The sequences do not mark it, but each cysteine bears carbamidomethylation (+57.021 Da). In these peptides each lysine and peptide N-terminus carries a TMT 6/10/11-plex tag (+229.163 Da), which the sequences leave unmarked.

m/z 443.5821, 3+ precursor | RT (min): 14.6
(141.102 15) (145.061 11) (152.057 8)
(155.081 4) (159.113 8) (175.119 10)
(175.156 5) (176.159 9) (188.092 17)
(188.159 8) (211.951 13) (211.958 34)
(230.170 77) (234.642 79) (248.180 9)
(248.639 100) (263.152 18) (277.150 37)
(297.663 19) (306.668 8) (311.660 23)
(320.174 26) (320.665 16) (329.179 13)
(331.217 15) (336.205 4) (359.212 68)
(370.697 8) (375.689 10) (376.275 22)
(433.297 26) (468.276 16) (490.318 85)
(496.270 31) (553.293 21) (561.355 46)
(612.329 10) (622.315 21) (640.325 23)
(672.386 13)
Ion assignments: 376.275 (y(1) +K) | 433.297 (y(2) +G) | 490.318 (y(3) +G) | 561.355 (y(4) +A) | 359.212 (b(1) +E) | 496.270 (b(2) +H) | 248.639 (b(2)^2+) | 553.293 (b(3) +G) | 277.150 (b(3)^2+) | 640.325 (b(4) +S) | 320.665 (b(4)^2+) | 672.386 (y(5)-NH3) | 622.315 (b(4)-H2O) | 311.660 (b(4)-H2O^2+) | 375.689 (b(5)-H2O^2+) | 331.217 (a(1)) | 468.276 (a(2)) | 612.329 (a(4)) | 145.061 (int. GS) | 230.170 (tag ion)
Ranked matches:
1) EHGSQAGGK: 99%
Bonds covered: 8 of 8; From protein: Clustered mitochondria protein homolog (Cluh, A0A0R4J140); Residues the ladder does not order: none

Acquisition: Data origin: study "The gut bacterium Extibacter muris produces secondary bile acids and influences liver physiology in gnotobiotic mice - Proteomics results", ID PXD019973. Origin (species): Mus musculus. Digestion: trypsin. The mass spectrometer was Q Exactive HF.